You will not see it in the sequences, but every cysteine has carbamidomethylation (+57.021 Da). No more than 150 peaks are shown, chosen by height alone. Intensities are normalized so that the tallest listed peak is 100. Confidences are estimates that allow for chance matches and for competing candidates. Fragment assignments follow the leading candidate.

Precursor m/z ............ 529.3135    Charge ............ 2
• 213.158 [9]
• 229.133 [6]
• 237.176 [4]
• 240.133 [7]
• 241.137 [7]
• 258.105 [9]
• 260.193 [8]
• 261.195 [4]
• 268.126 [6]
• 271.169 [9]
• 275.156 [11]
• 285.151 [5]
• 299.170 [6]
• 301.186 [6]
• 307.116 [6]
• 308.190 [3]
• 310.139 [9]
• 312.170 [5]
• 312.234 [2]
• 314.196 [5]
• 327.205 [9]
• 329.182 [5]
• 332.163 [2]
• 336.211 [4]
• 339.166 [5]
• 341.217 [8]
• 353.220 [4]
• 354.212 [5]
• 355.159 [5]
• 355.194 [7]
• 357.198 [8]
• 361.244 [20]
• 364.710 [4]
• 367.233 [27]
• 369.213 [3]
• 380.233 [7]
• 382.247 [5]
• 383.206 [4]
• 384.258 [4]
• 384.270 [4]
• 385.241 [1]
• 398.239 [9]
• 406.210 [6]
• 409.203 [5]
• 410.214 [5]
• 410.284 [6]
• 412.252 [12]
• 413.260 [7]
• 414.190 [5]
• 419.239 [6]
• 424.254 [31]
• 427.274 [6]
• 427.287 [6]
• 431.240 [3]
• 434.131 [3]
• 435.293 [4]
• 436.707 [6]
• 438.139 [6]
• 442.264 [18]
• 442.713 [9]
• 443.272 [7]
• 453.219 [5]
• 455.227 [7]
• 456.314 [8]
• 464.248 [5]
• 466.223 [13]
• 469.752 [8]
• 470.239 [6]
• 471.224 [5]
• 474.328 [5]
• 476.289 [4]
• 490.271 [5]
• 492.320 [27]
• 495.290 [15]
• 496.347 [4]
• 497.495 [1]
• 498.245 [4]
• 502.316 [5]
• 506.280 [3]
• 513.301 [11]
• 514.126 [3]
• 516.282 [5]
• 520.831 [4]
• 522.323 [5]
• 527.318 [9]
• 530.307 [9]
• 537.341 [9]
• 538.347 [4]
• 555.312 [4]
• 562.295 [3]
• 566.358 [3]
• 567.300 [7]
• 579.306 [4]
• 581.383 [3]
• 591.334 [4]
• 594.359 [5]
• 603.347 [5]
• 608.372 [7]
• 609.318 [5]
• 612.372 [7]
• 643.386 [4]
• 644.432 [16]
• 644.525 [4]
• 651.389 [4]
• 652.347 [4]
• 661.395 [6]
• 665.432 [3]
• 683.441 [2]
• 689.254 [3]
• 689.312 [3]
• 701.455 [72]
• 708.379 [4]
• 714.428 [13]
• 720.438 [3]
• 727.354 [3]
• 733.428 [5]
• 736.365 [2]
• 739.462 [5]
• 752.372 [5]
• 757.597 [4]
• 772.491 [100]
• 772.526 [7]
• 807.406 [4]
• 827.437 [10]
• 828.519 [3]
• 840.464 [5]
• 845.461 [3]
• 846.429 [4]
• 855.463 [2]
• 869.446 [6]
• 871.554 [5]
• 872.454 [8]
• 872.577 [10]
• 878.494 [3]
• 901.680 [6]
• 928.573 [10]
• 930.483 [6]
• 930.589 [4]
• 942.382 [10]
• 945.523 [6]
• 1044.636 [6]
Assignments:
260.193 y(2)+
361.244 y(3)+
474.328 y(4)+
644.432 y(6)+
701.455 y(7)+
772.491 y(8)+
871.554 y(9)+
928.573 y(10)+
471.224 b(6)+
456.314 y(4)-H2O+
683.441 y(7)-H2O+
427.274 y(9)-H2O++
268.126 b(3)-H2O+
339.166 b(4)-H2O+
299.170 AGGL internal
341.217 GGLL internal
385.241 GLLT internal
Proposed peptide: EGVAGGLLTLK
Probability: 0.99
Modified residues: none
Elemental formula: C47H84N12O15
Precursor error: -5.2 ppm
Matched intensity: 27%
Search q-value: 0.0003
Observed mass: 1056.612 Da

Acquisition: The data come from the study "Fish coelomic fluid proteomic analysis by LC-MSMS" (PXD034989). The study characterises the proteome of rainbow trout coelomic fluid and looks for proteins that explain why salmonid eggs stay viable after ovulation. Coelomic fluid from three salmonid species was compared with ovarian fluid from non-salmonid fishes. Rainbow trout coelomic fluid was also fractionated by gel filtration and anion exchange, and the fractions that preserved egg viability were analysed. Digestion: trypsin. The spectra were recorded on timsTOF Pro.